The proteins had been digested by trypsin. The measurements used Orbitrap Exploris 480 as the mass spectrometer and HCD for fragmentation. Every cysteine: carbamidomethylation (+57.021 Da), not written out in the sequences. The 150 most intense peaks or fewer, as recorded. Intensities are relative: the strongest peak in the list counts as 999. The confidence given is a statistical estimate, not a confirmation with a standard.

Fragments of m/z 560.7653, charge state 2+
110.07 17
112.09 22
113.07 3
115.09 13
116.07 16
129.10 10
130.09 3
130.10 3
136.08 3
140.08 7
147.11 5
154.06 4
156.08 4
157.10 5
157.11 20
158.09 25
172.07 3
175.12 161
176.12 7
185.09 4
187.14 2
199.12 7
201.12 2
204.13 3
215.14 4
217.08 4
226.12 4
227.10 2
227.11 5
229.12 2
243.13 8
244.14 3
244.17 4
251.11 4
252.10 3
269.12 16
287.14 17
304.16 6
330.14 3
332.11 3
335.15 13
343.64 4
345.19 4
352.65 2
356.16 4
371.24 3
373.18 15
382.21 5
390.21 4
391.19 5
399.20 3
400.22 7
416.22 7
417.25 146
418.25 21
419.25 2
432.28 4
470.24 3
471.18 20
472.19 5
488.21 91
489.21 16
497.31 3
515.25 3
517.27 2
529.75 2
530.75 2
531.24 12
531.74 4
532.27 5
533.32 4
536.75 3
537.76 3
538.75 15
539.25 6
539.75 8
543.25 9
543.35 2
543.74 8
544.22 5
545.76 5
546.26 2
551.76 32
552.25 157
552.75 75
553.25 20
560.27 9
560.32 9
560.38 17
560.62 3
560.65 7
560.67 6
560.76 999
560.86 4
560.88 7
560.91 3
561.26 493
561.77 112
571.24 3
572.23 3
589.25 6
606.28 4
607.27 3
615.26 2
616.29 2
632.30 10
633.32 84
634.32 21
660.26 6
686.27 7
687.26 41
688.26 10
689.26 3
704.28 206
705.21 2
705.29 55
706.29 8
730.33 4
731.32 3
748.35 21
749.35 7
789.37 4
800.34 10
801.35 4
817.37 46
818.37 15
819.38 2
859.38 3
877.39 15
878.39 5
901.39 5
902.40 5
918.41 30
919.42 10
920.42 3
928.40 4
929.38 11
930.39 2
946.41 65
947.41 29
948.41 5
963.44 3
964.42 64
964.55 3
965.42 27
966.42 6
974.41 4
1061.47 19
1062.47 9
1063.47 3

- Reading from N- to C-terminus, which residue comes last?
  That is arginine (R).

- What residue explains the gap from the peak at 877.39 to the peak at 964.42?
  For a gap of 87.03, the match is serine (S), with residue mass 87.03.

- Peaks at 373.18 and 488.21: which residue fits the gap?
  The two peaks differ by 115.03; this matches aspartate (D), residue mass 115.03.

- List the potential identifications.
  RSEDTDLER
Estimated confidence: 0.99
Alternatives: nothing close

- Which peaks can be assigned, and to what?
  p^2+ 560.76
b6 704.28
y1 175.12
p-NH3^2+ 552.25
y3 417.25
b4 488.21
y5 633.32
p-NH3^2+ isotope 552.75
b8 946.41
y8 964.42
b6 isotope 705.29
b7 817.37
b6-NH3 687.26
p-H2O^2+ 551.76
a8 918.41
b8 isotope 947.41
y8 isotope 965.42
y1-NH3 158.09
immonium R-NH3 112.09
y5 isotope 634.32
y3 isotope 418.25
y6 748.35
y1-H2O 157.11
b4-NH3 471.18
p-NH3^2+ 2nd isotope 553.25
y2-NH3 287.14
b4 isotope 489.21
b7 isotope 818.37
y7 877.39
b3 373.18
b8-NH3 929.38
a8 isotope 919.42
b6-NH3 isotope 688.26
b7-NH3 800.34
b6 2nd isotope 706.29
internal LE 243.13
y6 isotope 749.35
y1 isotope 176.12
y3-NH3 400.22
b6-H2O 686.27
y8 2nd isotope 966.42
y2 304.16
b8 2nd isotope 948.41
y4 532.27
y7 isotope 878.39
b4-NH3 isotope 472.19
b2-NH3 227.11
internal LE-CO 215.14
b6-H2O^2+ 343.64
a7 789.37
b3-NH3 356.16
b7-NH3 isotope 801.35
internal SE 217.08
a3 345.19
y6-H2O 730.33
b8-H2O 928.40
y4-NH3 515.25
y7-H2O 859.38
b5-H2O 571.24
a8 2nd isotope 920.42
internal SED 332.11
y6-NH3 731.32
b5-NH3 572.23
b6-NH3 2nd isotope 689.26
b6^2+ 352.65
b8-NH3 isotope 930.39
internal DL-CO 201.12
b7 2nd isotope 819.38
y3 2nd isotope 419.25
internal DL 229.12
y5-NH3 616.29